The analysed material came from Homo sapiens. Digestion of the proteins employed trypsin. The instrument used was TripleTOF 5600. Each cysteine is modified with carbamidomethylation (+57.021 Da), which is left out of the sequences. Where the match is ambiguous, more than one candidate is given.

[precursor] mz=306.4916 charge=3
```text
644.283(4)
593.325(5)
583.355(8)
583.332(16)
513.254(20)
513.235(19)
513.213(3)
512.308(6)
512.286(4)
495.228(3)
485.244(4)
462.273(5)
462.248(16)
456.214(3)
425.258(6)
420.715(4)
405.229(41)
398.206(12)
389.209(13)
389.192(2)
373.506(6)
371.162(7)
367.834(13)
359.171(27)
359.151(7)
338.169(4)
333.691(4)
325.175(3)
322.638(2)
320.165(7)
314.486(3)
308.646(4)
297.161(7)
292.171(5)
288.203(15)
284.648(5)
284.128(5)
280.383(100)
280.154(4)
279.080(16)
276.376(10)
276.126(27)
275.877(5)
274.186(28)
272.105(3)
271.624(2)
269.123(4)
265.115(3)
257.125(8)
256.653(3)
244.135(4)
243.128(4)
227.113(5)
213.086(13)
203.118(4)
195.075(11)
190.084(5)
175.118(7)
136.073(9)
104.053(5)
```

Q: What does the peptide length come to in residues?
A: 8 residues in total.

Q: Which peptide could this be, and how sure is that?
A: SRDPGMVR
Probability correct: 0.98

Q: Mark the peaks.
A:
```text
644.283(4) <b6>
593.325(5) <none>
583.355(8) <none>
583.332(16) <none>
513.254(20) <none>
513.235(19) <b5>
513.213(3) <none>
512.308(6) <none>
512.286(4) <none>
495.228(3) <b5-H2O>
485.244(4) <a5>
462.273(5) <none>
462.248(16) <y4>
456.214(3) <b4>
425.258(6) <none>
420.715(4) <none>
405.229(41) <y3>
398.206(12) <none>
389.209(13) <none>
389.192(2) <none>
373.506(6) <none>
371.162(7) <none>
367.834(13) <none>
359.171(27) <b3>
359.151(7) <none>
338.169(4) <none>
333.691(4) <none>
325.175(3) <none>
322.638(2) <b6++>
320.165(7) <none>
314.486(3) <none>
308.646(4) <none>
297.161(7) <none>
292.171(5) <none>
288.203(15) <none>
284.648(5) <none>
284.128(5) <none>
280.383(100) <none>
280.154(4) <y5++>
279.080(16) <none>
276.376(10) <none>
276.126(27) <none>
275.877(5) <none>
274.186(28) <y2>
272.105(3) <none>
271.624(2) <none>
269.123(4) <none>
265.115(3) <none>
257.125(8) <b5++>
256.653(3) <none>
244.135(4) <none>
243.128(4) <none>
227.113(5) <b2-NH3>
213.086(13) <none>
203.118(4) <y3++>
195.075(11) <none>
190.084(5) <none>
175.118(7) <y1>
136.073(9) <none>
104.053(5) <imm. M>
```

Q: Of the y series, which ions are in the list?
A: y1, y2, y3, y4 and y5.

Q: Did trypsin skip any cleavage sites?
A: Missed sites: 1, after R2.

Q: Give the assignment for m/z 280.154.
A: That peak, m/z 280.154, is y5++: the last 5 residues (PGMVR), charge 2+.

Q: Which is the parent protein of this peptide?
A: DNA replication licensing factor MCM7 (MCM7, P33993), residues 113 to 120.